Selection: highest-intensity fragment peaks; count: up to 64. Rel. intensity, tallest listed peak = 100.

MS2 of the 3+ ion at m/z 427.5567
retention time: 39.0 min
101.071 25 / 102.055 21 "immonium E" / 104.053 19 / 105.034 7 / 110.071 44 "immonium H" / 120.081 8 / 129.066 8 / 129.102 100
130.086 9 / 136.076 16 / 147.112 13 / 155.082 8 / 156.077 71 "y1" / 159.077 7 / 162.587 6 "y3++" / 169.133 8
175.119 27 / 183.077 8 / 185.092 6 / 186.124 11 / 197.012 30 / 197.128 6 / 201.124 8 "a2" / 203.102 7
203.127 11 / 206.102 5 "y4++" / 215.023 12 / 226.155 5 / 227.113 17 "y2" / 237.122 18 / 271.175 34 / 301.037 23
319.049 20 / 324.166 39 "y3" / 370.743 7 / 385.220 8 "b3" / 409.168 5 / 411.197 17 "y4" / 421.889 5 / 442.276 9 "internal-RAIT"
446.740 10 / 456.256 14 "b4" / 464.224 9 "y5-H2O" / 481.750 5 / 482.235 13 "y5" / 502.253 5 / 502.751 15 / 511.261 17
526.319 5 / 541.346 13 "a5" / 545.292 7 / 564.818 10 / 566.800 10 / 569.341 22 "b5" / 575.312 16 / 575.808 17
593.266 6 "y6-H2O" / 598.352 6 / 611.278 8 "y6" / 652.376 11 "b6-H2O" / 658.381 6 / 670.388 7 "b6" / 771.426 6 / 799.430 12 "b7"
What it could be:
  VERAITEASPAH, very strong, 99%
Mods: none | Calculated monoisotopic mass: 1279.6521 Da | Error: -3.0 ppm | Cleavages seen: 9 of 11 | Protein match: Prostaglandin E synthase 2 (PTGES2, Q9H7Z7) | Taxon: Homo sapiens | Precursor neutral mass: 1279.648 Da

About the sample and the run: Species in the dataset: Homo sapiens and Mus musculus. Peptides were generated by digestion with trypsin. Analysis was carried out on Q Exactive.